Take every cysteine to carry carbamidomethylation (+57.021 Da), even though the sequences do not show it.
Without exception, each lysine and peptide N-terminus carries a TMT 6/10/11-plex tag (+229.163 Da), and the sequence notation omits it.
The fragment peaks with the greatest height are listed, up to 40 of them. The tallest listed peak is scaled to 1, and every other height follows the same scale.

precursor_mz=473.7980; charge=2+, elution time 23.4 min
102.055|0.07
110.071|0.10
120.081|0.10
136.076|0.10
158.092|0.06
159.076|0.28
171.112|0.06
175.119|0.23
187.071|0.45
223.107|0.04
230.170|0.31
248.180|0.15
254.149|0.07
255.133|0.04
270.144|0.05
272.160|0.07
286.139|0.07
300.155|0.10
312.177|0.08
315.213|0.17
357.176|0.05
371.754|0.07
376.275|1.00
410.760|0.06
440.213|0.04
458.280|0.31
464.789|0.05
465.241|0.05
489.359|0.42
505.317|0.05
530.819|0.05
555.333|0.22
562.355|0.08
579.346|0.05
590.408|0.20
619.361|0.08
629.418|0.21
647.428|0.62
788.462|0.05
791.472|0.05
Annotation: y1 +R at 175.119 | y1-NH3 at 158.092 | prec-H2O++ at 464.789 | tag ion at 230.170
ID: SILGTAR, probability 0.60

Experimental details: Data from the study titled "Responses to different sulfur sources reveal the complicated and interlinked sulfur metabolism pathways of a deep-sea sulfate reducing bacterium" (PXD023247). Derived from Oceanidesulfovibrio marinus. Sample details: run type: fraction series; strain: CS1; material: cells. Proteolysis was carried out with trypsin. The measurements used Q Exactive Plus as the mass spectrometer and HCD for fragmentation.